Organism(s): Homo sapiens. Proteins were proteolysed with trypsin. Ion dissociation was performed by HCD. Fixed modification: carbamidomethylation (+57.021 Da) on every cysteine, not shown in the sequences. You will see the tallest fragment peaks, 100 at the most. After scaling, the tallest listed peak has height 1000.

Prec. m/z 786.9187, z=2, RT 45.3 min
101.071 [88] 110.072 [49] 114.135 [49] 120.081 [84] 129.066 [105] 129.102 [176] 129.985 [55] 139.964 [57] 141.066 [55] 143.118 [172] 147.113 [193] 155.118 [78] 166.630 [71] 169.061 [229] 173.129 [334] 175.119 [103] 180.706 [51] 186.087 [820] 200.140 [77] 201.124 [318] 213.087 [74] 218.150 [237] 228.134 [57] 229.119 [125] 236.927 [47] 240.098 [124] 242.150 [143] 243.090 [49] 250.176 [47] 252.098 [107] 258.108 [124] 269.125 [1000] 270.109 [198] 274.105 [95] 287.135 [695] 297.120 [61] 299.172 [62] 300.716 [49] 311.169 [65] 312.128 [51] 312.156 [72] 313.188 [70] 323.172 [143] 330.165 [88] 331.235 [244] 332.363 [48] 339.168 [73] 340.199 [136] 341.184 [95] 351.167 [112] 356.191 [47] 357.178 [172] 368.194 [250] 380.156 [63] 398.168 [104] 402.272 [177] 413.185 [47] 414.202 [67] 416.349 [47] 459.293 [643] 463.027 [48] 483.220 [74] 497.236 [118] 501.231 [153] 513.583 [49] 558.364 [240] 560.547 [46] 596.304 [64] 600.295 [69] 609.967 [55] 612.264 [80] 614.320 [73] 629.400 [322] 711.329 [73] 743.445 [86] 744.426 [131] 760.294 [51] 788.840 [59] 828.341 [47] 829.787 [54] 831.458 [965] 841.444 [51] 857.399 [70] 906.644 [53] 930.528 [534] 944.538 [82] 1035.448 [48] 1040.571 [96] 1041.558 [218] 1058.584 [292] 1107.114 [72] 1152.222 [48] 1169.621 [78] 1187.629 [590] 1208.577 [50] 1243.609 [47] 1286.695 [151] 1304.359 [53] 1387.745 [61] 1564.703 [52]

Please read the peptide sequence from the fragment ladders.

Precursor m/z = 786.9187, charge = 2+, neutral mass = 1571.823 Da.

The y ladder begins at 19.018 (water plus a proton) and is read from the C-terminus:
y1 147.113: +128.095 = K
y2 218.150: +71.037 = A
y3 331.235: +113.085 = L/I
y4 402.272: +71.037 = A
y5 459.293: +57.021 = G
y6 558.364: +99.071 = V
y7 629.400: +71.036 = A
y8 744.426: +115.026 = perhaps D
y9 831.458: +87.032 = S
y10 930.528: +99.070 = V
y11 1058.584: +128.056 = Q
y12 1187.629: +129.045 = E
y13 1286.695: +99.066 = V
y14 1387.745: +101.050 = T
Delta mass, final y ion to intact peptide (MH+): 185.09 = a gap that may be A + N, or G + Q (this step gives no order)

Reading from the N-terminal end, the b series starts at a proton (1.007):
b2 186.087: +185.080 = a gap that may be A + N, or G + Q (this step gives no order)
b3 287.135: +101.048 = T

These singly charged ions give only part of the sequence: <185.080>TVEQVS<115.026>AVGALAK. Mass does not tell L from I, so L stands for either.

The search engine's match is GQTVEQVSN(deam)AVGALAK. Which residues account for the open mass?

Gap 185.080 -> GQ (185.080)
Gap 115.026 -> N(deam) (115.027)
Peptide mass: 1571.816 Da (calculated).

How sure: 99%
Fragment ions:
101.071: immonium Q
129.066: int GA
129.102: y1-H2O
147.113: y1
169.061: b2-NH3
186.087: b2
200.140: y2-H2O
201.124: y2-NH3
218.150: y2
228.134: int QV
229.119: int VE
240.098: int EQ-H2O
242.150: int GAL
258.108: int EQ
269.125: b3-H2O
270.109: b3-NH3
274.105: int SN(deam)A
287.135: b3
299.172: int AVGA
312.156: int TVE-H2O
313.188: int GALA
330.165: int TVE
331.235: y3
339.168: int VEQ-H2O
357.178: int VEQ
368.194: b4-H2O
402.272: y4
459.293: y5
497.236: b5-H2O
558.364: y6
629.400: y7
744.426: y8
831.458: y9
930.528: y10
1040.571: y11-H2O
1041.558: y11-NH3
1058.584: y11
1169.621: y12-H2O
1187.629: y12
1286.695: y13
1387.745: y14